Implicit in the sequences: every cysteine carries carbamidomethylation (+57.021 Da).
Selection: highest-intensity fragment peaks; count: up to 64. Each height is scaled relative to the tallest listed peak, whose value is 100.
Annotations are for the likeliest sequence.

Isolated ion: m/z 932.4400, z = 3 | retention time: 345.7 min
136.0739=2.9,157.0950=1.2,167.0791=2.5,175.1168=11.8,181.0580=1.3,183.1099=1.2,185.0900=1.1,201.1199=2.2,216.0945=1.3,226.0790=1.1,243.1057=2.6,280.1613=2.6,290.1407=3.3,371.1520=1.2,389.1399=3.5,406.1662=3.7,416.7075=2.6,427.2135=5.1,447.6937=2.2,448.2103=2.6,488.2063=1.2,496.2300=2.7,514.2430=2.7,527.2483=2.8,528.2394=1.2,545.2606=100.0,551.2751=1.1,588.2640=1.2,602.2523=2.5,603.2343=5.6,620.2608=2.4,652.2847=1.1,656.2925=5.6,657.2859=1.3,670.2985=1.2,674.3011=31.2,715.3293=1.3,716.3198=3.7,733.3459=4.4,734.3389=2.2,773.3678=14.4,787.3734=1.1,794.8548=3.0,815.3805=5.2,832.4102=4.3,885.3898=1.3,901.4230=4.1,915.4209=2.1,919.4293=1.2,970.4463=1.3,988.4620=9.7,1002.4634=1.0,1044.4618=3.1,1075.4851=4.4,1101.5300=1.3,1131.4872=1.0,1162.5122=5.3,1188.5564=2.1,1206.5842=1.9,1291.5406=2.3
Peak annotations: 136.0739 is imm(Y), 157.0950 is int. SP-28, 167.0791 is int. SP-18, 175.1168 is y1, 183.1099 is int. SL-18, 185.0900 is int. SP, 201.1199 is int. SL, 216.0945 is y4-17(2+), 226.0790 is b2-17, 243.1057 is b2, 290.1407 is y2, 371.1520 is int. PGTD, 389.1399 is b3-17, 406.1662 is b3, 427.2135 is int. PSLE, 448.2103 is y4, 488.2063 is b4-17, 514.2430 is int. PSLES, 527.2483 is y5-18, 528.2394 is y5-17, 545.2606 is y5, 602.2523 is b5-18, 603.2343 is b5-17, 620.2608 is b5, 656.2925 is y6-18, 674.3011 is y6, 715.3293 is b6-18, 716.3198 is b6-17, 733.3459 is b6, 773.3678 is y7, 815.3805 is b7-17, 832.4102 is b7, 901.4230 is y8, 919.4293 is b8, 970.4463 is y9-18, 988.4620 is y9, 1075.4851 is y10, 1162.5122 is y11, 1206.5842 is b11
Best candidate: QNYVDLVSSLSPSLESSSQVEPGTDR with an M+1 precursor (90%)
Mods: none
Molecular formula: C117H188N32O47
Cleavages seen: 17 of 25
Protein match: Enoyl-CoA delta isomerase 2 (ECI2, O75521)
Protein positions: 109-134

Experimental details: The sample was taken from Homo sapiens. Enzyme: trypsin. Fragmentation mode: HCD.